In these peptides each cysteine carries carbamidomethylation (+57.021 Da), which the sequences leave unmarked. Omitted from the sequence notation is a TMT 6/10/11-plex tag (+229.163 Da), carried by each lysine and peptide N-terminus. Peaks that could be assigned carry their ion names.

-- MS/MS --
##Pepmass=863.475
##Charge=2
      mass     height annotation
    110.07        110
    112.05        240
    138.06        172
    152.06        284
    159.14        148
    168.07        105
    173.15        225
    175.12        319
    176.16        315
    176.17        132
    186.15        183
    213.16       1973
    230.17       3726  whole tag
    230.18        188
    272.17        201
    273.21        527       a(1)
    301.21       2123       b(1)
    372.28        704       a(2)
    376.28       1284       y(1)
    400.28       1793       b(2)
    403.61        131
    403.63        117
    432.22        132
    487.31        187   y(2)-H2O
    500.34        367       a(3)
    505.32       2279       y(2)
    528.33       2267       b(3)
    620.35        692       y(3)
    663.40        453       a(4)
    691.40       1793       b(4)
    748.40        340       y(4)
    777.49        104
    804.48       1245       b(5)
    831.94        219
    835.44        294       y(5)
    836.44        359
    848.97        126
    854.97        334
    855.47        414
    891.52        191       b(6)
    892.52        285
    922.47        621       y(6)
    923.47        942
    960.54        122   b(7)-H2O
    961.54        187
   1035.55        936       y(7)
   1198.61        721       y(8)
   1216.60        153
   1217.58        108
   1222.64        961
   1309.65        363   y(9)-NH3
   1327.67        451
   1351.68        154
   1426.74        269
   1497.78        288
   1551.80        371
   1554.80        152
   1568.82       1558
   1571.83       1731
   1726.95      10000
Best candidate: AVQYLSSQDEK, very high
Modified residues: only the fixed ones
Monoisotopic mass: 1724.9351 Da
Intensity explained: 49%
From protein: Plakophilin-1 (PKP1, Q13835)
Residues whose order the peaks leave open: none

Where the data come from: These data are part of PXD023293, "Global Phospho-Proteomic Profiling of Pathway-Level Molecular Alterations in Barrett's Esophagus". The biological source of the sample is Homo sapiens. Sample details: material: esophageal biopsy; multiplexed: Barrett's esophagus, paired adjacent normal and non-Barrett's control biopsies. Protease used: trypsin. For these measurements the instrument was Q Exactive HF-X. Processing: isotope clusters collapsed and converted to charge 1; other peaks left as measured.